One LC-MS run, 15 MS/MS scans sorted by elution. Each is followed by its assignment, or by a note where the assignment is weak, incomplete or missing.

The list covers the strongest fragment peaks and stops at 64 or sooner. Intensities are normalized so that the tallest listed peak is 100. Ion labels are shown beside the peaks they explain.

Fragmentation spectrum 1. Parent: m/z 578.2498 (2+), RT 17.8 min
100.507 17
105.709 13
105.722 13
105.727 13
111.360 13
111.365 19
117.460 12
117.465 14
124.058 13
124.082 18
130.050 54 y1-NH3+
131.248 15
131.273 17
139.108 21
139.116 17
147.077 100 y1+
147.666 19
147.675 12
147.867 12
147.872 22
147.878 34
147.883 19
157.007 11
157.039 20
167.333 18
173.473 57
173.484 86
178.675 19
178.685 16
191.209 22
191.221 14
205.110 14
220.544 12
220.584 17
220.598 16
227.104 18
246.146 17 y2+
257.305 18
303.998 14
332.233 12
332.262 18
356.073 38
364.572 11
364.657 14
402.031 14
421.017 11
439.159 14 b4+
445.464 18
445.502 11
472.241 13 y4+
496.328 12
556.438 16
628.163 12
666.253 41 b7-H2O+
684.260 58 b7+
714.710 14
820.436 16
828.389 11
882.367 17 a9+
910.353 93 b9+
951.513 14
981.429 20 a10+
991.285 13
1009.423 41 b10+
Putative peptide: HEGDTGSPEVQ (more likely than not, 65%)
Measured neutral mass: 1154.485 Da

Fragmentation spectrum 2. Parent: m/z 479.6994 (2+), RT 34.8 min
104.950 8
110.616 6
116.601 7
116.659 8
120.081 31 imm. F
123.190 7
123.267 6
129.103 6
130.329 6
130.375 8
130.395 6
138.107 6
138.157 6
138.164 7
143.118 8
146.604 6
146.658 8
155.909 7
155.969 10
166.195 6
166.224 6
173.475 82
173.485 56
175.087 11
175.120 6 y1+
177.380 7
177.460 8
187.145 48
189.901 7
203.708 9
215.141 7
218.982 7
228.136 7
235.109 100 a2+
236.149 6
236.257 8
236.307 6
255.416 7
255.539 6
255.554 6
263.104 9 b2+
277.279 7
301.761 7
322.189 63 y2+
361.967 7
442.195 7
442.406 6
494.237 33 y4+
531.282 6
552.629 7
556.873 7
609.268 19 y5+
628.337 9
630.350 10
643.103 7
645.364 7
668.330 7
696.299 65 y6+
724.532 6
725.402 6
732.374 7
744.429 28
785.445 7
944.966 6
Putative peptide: DFSDGDFR (almost certain, 99%)
Theoretical neutral mass: 957.3828 Da
Protein's organism: Nitratidesulfovibrio vulgaris
Measured neutral mass: 957.384 Da
Cleavage: one end was not made by the enzyme

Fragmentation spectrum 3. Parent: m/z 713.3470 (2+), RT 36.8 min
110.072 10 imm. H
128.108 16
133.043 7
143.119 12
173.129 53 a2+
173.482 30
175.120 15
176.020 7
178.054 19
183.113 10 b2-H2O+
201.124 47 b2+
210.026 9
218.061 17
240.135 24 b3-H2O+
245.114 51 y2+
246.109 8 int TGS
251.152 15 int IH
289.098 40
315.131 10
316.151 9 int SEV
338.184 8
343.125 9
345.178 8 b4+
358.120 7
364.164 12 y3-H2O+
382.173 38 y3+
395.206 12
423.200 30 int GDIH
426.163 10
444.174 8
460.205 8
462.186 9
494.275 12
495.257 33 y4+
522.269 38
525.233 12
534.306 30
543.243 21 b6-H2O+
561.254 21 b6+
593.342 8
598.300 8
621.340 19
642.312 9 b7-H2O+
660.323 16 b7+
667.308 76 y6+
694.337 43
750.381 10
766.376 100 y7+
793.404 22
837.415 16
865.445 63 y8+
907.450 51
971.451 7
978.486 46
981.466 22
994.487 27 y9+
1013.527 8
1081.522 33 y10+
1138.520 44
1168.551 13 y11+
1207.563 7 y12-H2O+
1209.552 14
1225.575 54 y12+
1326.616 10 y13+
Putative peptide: VTGSSEVVGDIHPE (almost certain, 99%)
Theoretical neutral mass: 1424.6783 Da
Protein's organism: Nitratidesulfovibrio vulgaris
Measured neutral mass: 1424.679 Da
Cleavage: one end was not made by the enzyme

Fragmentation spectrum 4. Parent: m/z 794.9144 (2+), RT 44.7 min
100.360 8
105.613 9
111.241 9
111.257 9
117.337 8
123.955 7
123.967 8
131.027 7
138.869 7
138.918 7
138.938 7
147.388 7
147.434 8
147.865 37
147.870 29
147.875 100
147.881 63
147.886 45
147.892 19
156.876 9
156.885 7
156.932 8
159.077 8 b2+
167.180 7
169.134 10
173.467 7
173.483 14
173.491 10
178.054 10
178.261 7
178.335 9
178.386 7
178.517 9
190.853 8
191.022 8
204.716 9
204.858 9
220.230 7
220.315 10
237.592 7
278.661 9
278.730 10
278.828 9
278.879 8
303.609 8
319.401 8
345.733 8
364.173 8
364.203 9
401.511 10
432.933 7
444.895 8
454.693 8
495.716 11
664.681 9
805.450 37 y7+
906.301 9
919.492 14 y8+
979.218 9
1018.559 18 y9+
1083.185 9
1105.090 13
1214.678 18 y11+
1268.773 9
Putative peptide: ASTDPVVNPSYITPK (more likely than not, 80%)
Measured neutral mass: 1587.814 Da

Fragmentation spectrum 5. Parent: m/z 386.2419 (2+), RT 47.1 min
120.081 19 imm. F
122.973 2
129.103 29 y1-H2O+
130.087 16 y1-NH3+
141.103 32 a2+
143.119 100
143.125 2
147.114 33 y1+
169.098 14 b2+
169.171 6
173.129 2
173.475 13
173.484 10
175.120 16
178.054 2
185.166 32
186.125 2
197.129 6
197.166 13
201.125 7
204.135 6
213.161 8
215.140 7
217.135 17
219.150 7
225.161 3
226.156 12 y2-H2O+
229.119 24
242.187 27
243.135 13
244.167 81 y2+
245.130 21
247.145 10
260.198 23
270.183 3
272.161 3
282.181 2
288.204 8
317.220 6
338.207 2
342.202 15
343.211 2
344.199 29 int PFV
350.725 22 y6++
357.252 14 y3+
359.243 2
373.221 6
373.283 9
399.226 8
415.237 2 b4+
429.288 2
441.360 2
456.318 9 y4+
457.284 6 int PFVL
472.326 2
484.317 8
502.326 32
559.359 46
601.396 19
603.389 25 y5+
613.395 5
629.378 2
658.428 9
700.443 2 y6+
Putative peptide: APFVLPK (almost certain, 99%)
Theoretical neutral mass: 770.4691 Da
Protein's organism: Nitratidesulfovibrio vulgaris
Measured neutral mass: 770.469 Da

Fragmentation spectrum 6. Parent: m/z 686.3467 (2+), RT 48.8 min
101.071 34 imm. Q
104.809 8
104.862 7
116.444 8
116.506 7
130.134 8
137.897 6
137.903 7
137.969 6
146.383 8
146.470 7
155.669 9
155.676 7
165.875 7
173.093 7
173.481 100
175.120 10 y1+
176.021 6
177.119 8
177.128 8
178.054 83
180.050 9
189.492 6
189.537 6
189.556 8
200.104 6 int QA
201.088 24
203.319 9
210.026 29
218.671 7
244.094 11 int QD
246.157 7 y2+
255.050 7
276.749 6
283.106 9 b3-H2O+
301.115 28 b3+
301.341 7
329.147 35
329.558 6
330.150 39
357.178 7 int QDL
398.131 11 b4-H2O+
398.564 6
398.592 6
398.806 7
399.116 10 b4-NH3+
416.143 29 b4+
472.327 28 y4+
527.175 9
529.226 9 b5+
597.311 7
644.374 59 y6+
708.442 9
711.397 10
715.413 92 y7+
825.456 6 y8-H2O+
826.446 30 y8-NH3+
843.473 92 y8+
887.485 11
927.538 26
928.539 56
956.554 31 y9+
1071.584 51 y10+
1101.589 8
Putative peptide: N[+0.9840]GQDLQAGDIIAR (almost certain, 98%)
Theoretical neutral mass: 1370.6790 Da
Protein's organism: Nitratidesulfovibrio vulgaris
Measured neutral mass: 1370.679 Da

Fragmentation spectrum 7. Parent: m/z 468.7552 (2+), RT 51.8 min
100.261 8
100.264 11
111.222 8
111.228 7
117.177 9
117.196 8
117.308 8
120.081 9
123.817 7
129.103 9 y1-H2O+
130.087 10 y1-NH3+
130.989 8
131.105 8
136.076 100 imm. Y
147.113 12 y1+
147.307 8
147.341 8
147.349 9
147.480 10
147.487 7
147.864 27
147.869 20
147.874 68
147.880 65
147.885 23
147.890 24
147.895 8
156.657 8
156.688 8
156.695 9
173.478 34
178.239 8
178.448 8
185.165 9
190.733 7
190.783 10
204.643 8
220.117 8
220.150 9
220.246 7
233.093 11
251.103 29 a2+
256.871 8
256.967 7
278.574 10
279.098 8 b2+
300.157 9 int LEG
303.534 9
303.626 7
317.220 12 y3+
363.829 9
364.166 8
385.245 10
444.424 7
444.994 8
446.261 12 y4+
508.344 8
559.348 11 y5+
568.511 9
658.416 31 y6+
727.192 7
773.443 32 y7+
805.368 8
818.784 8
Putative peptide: YDVLEGIK (almost certain, 99%)
Theoretical neutral mass: 935.4964 Da
Protein's organism: Nitratidesulfovibrio vulgaris
Measured neutral mass: 935.496 Da
Cleavage: one end was not made by the enzyme

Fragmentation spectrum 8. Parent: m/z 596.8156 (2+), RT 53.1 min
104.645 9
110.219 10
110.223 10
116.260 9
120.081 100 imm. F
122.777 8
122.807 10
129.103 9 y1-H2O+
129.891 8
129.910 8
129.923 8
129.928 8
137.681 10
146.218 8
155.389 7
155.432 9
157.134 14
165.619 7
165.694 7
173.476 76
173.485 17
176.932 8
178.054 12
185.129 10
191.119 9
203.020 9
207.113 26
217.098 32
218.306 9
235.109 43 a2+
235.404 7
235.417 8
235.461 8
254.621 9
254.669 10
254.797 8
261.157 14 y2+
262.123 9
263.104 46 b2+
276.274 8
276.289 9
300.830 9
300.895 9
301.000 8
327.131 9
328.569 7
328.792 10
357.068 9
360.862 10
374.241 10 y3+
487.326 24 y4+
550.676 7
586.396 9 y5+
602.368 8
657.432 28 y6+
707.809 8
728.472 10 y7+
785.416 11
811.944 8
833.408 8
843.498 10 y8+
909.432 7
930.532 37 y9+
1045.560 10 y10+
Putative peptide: FDSN[+0.9840]AAVLLNK (almost certain, 99%)
Theoretical neutral mass: 1191.6136 Da
Protein's organism: Nitratidesulfovibrio vulgaris
Measured neutral mass: 1191.617 Da

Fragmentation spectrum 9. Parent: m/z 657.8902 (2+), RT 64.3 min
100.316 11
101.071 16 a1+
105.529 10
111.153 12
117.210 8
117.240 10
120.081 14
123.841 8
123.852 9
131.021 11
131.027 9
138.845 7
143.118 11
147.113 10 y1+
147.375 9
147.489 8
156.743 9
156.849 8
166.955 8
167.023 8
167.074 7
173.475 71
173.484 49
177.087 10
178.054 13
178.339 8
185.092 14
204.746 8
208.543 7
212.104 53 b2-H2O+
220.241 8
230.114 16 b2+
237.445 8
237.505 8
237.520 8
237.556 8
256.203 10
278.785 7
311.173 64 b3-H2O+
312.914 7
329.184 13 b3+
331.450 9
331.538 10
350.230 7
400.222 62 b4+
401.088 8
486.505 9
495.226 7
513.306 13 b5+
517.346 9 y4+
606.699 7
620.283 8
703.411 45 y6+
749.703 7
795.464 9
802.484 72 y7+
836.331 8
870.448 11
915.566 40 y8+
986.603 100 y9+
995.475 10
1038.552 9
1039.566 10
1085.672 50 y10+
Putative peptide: [+57.0215]-ATVALVADTLRK (more likely than not, 65%)
Measured neutral mass: 1313.766 Da

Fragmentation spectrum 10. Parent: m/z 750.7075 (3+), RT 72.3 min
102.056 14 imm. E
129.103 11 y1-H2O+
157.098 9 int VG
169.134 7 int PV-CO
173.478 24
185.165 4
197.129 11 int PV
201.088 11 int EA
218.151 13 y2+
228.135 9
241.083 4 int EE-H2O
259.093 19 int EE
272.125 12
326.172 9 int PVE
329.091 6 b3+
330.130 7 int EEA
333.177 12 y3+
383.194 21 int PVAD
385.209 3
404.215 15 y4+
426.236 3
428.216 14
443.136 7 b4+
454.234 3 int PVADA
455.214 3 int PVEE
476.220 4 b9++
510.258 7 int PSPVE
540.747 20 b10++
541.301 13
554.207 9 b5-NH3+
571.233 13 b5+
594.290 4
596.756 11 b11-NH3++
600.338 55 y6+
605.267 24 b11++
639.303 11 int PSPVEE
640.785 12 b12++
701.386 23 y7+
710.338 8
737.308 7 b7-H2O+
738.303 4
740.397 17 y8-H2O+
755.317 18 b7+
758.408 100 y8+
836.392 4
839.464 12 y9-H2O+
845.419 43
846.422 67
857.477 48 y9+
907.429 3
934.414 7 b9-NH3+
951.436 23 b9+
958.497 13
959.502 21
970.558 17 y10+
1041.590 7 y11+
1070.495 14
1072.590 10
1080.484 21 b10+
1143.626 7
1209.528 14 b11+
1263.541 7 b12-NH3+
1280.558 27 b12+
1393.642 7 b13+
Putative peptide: C[+57.0215]AN[-17.0265]NKPSPVEEALVGTPVADAK (about even, 55%); or C[+57.0215]ANN[-17.0265]KPSPVEEALVGTPVADAK (less likely, 20%)
Same sequence; the site is what is uncertain.
Measured neutral mass: 2249.101 Da

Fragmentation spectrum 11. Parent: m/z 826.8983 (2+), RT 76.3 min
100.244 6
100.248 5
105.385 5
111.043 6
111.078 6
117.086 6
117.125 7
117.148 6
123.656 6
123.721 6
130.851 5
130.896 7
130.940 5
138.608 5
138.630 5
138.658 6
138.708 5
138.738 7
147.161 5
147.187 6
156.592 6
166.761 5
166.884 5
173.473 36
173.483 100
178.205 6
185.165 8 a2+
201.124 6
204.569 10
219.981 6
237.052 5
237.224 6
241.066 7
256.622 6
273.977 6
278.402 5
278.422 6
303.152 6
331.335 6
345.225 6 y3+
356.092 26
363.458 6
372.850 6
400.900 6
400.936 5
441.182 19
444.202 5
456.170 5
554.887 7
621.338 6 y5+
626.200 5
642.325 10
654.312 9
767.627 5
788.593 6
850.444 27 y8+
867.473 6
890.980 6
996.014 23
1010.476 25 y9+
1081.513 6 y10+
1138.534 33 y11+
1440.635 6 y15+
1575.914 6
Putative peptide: IVGGGMGAC[+57.0215]GTAFEAVR (highly likely, 90%)
Theoretical neutral mass: 1651.7810 Da
Protein's organism: Nitratidesulfovibrio vulgaris
Measured neutral mass: 1651.782 Da
Cleavage: one end was not made by the enzyme

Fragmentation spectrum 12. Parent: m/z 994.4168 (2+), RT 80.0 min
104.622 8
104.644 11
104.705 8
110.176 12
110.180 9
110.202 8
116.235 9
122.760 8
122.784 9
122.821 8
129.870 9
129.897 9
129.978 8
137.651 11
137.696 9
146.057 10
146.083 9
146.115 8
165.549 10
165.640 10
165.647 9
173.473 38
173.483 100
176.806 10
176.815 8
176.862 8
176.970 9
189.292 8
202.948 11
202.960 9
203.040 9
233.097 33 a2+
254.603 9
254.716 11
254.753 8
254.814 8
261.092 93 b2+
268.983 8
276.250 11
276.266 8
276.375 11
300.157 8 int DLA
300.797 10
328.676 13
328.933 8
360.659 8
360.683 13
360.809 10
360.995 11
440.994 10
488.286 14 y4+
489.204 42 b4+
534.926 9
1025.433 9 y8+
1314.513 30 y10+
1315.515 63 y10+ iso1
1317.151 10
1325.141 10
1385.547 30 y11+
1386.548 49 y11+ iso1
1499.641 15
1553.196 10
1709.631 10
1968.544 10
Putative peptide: MEIDLAC[+57.0215]EC[+57.0215]DFDEIAR at M+1 (highly likely, 90%)
Theoretical neutral mass: 1985.8169 Da
Protein's organism: Nitratidesulfovibrio vulgaris
Measured neutral mass: 1986.819 Da (M+1 peak)

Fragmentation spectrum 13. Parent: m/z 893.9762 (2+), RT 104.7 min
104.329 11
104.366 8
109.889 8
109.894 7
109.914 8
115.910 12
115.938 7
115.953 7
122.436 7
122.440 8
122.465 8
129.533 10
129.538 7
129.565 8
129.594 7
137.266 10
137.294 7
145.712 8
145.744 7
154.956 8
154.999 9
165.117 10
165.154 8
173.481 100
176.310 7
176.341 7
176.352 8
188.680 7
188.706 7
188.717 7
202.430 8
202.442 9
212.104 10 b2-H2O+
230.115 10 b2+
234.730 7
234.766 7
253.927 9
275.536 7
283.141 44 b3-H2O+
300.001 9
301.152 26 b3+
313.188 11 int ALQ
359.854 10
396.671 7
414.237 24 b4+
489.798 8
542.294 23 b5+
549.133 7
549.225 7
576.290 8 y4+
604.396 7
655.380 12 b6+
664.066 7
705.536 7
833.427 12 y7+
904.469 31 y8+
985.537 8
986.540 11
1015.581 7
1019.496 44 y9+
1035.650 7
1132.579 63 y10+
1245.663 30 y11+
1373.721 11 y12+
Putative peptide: [+57.0215]-ATALQILDATGVNWTR (more likely than not, 70%)
Measured neutral mass: 1785.938 Da

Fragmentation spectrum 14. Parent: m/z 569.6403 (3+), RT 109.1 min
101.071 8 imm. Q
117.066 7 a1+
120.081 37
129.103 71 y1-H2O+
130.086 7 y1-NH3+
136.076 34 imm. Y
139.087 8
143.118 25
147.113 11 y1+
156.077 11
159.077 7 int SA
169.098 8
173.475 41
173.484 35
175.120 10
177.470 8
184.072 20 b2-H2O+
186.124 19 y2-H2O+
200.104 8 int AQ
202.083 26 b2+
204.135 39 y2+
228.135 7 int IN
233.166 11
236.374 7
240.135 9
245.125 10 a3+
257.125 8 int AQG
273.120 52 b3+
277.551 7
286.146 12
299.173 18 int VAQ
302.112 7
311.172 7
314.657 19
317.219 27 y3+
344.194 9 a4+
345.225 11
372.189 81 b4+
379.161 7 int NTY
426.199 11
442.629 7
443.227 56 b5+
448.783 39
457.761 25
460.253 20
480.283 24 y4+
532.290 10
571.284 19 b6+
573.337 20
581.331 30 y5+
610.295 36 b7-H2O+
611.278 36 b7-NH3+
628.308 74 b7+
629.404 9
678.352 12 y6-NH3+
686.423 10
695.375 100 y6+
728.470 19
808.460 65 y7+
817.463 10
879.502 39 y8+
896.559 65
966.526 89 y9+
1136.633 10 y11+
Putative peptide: [+57.0215]-SGAVAQGLSAINTYLGK (more likely than not, 75%)
Measured neutral mass: 1705.899 Da

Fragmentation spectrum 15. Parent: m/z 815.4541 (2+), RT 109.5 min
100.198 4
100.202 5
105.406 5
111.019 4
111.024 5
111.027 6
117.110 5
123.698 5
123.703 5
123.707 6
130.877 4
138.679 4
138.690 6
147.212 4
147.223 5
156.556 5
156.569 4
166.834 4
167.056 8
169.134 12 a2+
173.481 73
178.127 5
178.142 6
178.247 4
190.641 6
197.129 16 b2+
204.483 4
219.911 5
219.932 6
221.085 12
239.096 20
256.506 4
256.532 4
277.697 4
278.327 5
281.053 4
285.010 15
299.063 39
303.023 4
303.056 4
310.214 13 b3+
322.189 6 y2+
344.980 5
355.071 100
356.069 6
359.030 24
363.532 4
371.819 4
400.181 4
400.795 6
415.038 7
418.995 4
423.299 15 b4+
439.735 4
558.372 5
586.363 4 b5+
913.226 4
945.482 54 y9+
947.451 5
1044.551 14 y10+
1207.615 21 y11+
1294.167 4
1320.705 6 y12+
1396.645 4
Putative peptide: PVLLYVPIGGPSDFR (highly likely, 90%)
Theoretical neutral mass: 1628.8926 Da
Protein's organism: Nitratidesulfovibrio vulgaris
Measured neutral mass: 1628.894 Da

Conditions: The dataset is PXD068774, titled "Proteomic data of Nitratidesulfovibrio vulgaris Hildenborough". This sample is of Nitratidesulfovibrio vulgaris str. Hildenborough origin. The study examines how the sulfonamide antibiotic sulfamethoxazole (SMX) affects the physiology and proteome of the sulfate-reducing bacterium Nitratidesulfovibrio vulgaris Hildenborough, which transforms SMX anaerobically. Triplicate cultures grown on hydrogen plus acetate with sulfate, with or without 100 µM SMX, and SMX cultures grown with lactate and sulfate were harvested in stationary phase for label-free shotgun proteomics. Recorded for this sample: strain: Hildenborough DSM 644; material: whole cell pellet; treatment: no sulfamethoxazole; dose: 0 µM; medium: hydrogen, acetate, sulfate; time: day 31, late stationary phase; extract: tryptic digest of crude extract. Protein digestion was performed with trypsin. The mass spectrometer used was Orbitrap Fusion, with HCD as the fragmentation method.